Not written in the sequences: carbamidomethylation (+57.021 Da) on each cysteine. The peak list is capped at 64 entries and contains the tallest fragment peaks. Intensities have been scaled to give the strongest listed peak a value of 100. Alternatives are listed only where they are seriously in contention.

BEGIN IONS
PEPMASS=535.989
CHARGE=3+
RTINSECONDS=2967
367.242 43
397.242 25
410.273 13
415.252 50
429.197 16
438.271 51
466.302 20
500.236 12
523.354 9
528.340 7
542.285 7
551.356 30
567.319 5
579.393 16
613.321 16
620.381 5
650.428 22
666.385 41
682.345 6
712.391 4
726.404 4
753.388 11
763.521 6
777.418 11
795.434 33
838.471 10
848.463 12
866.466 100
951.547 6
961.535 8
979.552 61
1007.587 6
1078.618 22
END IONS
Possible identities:
1. VLPGVIALDEAIPVTV, 90%
Modified residues: none; Elemental formula: C75H128N16O22; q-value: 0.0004; Taxon: Arabidopsis thaliana; Order not fixed by the main ion series: V1-V5, D9-E10, P13-V16
Assignments: {"397.242": "y4-H2O", "415.252": "y4", "429.197": "int. ALDE", "438.271": "int. PGVIA", "466.302": "b5", "528.340": "y5", "551.356": "int. PGVIAL", "579.393": "b6", "650.428": "b7", "763.521": "b8", "1007.587": "b10", "1078.618": "b11"}

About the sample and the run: Material from Arabidopsis thaliana was analysed. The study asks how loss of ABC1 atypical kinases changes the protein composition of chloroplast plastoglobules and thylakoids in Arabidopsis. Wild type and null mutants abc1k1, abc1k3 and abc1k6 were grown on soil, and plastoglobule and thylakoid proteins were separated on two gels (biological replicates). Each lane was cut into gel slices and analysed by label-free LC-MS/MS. Recorded for this sample: strain: Col-0; time: 2.5 weeks growth; medium: soil, 16 hour photoperiod. Cleavage enzyme: trypsin. Recorded on Q Exactive.